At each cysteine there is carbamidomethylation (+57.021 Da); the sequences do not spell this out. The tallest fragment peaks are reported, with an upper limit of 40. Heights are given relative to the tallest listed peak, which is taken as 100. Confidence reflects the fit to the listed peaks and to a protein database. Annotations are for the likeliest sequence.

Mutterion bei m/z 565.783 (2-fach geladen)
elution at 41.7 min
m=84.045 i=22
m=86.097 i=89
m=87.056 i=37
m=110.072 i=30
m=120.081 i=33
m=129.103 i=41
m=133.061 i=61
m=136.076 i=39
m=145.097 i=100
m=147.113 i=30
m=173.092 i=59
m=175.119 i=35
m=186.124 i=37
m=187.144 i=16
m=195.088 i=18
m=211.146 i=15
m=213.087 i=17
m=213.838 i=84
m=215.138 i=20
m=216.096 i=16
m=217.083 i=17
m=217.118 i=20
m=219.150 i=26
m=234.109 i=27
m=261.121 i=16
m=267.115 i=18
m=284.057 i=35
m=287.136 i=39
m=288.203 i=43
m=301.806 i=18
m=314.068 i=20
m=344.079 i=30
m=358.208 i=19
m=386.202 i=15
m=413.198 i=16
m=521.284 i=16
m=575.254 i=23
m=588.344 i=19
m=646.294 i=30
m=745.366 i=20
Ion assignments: y1+ at 133.061 | y2+ at 234.109 | y5+ at 575.254 | y6+ at 646.294 | y7+ at 745.366 | b2+ at 173.092 | b3+ at 287.136 | b4+ at 386.202 | y2-H2O+ at 216.096 | y2-NH3+ at 217.083 | a2+ at 145.097 | a4+ at 358.208 | Imm-N at 87.056 | Imm-H at 110.072 | Imm-F at 120.081
Likeliest peptide: TANVVAHGFTN 99%
Theoretical neutral mass: 1129.5516 Da
Intensity explained: 42%
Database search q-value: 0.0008
Precursor neutral mass: 1129.551 Da
Termini: one end was not made by the enzyme
Order taken from the database: T1-A2, H7-F9

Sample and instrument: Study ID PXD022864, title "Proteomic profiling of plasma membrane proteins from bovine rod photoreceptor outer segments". Organisms in this study: Bos taurus and Mus musculus. Proteolysis was carried out with trypsin. Instrument and fragmentation method: Q Exactive HF, HCD.